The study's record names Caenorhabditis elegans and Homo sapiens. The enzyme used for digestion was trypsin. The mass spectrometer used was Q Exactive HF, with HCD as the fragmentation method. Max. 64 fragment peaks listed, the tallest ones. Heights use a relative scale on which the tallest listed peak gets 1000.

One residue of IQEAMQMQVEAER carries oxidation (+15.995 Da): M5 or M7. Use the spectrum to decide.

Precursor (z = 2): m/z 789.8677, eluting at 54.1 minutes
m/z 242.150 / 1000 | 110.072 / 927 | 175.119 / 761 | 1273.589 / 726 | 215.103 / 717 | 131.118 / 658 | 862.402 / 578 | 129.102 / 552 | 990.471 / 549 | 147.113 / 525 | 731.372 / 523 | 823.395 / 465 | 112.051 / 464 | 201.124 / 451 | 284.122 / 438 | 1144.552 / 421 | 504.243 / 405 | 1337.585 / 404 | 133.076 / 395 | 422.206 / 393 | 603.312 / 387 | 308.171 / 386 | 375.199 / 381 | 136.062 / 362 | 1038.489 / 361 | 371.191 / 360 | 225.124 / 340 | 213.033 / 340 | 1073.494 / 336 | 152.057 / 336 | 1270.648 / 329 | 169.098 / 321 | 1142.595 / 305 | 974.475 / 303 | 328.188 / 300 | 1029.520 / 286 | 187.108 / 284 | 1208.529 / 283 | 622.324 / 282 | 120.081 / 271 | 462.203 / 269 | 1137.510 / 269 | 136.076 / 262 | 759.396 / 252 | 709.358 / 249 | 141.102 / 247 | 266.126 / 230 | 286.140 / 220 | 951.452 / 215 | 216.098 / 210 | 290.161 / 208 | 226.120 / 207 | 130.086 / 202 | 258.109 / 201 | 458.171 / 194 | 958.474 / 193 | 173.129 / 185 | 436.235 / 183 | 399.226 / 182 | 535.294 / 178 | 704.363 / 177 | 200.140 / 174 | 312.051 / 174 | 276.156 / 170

The location is M5: IQEAM[Oxidation]QMQVEAER. Agreement with y7 at 862.402 and y8 at 990.471 is found for M5 but not for M7.

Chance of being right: 99%
Peak assignments: 175.12 -> y1; 225.12 -> b2-NH3; 242.15 -> b2; 371.19 -> b3; 375.20 -> y3; 504.24 -> y4; 603.31 -> y5; 731.37 -> y6; 862.40 -> y7; 990.47 -> y8; 1137.51 -> y9; 1208.53 -> y10; 1273.59 -> y11-CH4SO; 1337.59 -> y11